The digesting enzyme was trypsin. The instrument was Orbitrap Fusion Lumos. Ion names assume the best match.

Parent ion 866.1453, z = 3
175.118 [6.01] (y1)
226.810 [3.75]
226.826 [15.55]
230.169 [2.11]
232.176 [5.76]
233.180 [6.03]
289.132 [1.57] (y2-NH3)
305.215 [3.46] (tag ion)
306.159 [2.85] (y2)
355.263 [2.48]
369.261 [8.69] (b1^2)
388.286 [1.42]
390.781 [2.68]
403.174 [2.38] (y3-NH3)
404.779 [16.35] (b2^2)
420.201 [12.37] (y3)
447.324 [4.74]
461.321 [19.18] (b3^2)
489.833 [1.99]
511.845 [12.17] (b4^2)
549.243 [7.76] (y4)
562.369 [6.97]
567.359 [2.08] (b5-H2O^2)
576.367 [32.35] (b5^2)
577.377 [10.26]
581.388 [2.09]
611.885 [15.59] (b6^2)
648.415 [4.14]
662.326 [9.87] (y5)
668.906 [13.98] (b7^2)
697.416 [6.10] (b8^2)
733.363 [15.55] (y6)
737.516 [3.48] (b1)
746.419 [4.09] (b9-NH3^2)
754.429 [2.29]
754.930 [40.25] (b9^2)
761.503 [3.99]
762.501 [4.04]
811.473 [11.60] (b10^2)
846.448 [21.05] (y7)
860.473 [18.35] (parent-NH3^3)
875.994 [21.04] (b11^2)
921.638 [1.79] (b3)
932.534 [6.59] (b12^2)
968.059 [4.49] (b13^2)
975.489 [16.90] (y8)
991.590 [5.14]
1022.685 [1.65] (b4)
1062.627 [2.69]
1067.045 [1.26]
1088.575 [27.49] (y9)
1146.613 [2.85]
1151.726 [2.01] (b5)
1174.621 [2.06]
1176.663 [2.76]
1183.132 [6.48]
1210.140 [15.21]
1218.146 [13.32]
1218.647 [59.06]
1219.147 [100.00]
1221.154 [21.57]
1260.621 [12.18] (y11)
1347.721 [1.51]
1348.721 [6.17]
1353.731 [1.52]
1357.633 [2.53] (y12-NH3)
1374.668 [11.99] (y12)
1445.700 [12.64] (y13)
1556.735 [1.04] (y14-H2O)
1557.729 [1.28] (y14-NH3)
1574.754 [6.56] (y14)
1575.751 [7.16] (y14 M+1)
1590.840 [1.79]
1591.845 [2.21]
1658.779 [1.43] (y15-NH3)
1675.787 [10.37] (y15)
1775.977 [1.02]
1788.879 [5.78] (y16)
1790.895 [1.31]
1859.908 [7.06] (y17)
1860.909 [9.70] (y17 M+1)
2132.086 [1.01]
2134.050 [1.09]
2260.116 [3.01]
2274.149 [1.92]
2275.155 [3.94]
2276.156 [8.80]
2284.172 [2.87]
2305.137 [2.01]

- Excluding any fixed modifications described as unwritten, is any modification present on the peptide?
  Yes: a TMTpro tag on the N-terminus and a TMTpro tag on K1.

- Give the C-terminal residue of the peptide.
  Arginine (R).

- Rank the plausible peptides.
  (+304.21)-K(+304.21)ALTEANGDIELAIENMR
ID confidence: 0.99

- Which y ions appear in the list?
  y1, y2, y3, y4, y5, y6, y7, y8, y9, y11, y12, y13, y14, y15, y16 and y17.

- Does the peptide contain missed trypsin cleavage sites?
  1 left uncut: after K1.

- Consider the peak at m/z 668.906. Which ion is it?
  It is b7^2 at m/z 668.906: the first 7 residues (KALTEAN), charge 2+.

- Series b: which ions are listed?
  b1, b2, b3, b4, b5, b6, b7, b8, b9, b10, b11, b12 and b13.